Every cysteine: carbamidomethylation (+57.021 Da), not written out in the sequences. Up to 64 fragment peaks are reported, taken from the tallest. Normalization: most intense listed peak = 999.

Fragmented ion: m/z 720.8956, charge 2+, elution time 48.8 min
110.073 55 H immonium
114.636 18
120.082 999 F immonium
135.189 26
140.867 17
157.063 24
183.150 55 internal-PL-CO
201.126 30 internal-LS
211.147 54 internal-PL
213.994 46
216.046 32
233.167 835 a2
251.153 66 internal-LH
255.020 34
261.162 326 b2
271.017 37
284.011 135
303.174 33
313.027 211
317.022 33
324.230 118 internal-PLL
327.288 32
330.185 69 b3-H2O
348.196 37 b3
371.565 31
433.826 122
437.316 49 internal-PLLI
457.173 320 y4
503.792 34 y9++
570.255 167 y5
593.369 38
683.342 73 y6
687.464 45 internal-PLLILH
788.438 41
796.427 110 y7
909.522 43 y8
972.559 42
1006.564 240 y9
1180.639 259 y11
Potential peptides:
1. FLSSPLLILHGED (confidence 0.99)
PTMs: none
Elemental formula: C67H105N15O20
Theoretical neutral mass: 1439.7660 Da
Error: +7.4 ppm
Matched intensity: 81%
From protein: Protein ABHD12B (ABHD12B, Q7Z5M8)
Protein positions: 291-303

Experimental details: The biological source of the sample is Homo sapiens. Fragment ions were generated by HCD.